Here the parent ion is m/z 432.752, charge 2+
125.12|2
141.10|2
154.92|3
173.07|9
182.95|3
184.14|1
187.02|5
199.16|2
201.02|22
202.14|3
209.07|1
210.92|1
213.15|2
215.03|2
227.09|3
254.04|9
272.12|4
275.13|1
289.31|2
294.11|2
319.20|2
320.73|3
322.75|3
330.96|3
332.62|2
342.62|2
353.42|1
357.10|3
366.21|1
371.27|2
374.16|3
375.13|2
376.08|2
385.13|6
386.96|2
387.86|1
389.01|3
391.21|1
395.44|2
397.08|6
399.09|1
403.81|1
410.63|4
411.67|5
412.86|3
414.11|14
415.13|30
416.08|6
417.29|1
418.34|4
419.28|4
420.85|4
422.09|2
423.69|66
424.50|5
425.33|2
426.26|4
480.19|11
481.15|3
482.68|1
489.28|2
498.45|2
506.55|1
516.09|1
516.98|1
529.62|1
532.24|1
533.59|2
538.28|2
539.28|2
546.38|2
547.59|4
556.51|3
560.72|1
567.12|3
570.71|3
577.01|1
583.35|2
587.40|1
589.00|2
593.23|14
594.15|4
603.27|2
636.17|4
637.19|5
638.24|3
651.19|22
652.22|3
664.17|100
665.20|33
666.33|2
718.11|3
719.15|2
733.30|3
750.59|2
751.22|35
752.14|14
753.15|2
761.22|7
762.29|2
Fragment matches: 173.07 = a(2), 182.95 = b(2)-H2O, 201.02 = b(2), 254.04 = b(3)-H2O, 272.12 = b(3), 294.11 = y(2), 385.13 = b(4), 423.69 = precursor-H2O^2, 480.19 = y(3), 481.15 = y(3) 13C, 593.23 = y(4), 594.15 = y(4) 13C, 664.17 = y(5), 665.20 = y(5) 13C, 733.30 = y(6)-H2O, 751.22 = y(6), 752.14 = y(6) 13C
Candidate: LSALWFK, very strong, 99%
Modifications: none
Elemental formula: C44H65N9O9
Theoretical neutral mass: 863.4905 Da
Intensity explained: 56%
Cleavages seen: 5 of 6
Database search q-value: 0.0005
Observed mass: 863.489 Da
Order not shown by the fragments: F6-K7

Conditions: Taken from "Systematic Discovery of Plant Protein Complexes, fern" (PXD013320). Material from Ceratopteris richardii was analysed. Sample conditions: run type: fraction series; material: frond extract; extract: native extract, size exclusion chromatography. Proteins were cut into peptides with trypsin. Mass spectrometer used: Orbitrap Fusion. Low-resolution MS/MS; allow 0.5 m/z on fragment masses.